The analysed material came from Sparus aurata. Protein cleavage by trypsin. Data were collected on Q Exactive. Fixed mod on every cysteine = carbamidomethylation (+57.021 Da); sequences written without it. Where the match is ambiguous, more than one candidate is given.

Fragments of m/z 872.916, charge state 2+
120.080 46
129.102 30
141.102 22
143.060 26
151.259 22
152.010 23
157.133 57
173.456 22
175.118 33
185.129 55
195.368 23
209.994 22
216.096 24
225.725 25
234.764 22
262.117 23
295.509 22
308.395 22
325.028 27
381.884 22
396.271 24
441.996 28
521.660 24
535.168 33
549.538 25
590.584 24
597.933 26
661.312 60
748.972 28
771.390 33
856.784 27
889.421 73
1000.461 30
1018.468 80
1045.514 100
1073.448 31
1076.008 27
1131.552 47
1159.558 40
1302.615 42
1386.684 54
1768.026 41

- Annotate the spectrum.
  157.133 a2, 175.118 y1, 185.129 b2, 661.312 y5, 889.421 y7, 1000.461 y8-18, 1018.468 y8, 1131.552 y9, 1302.615 y11

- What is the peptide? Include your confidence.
    AIEEGNLEDIEEEVR (99%)

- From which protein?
  SWI/SNF related BAF chromatin remodeling complex subunit ATPase 4a (SMARCA4, A0A671YKX8), residues 1385 to 1399.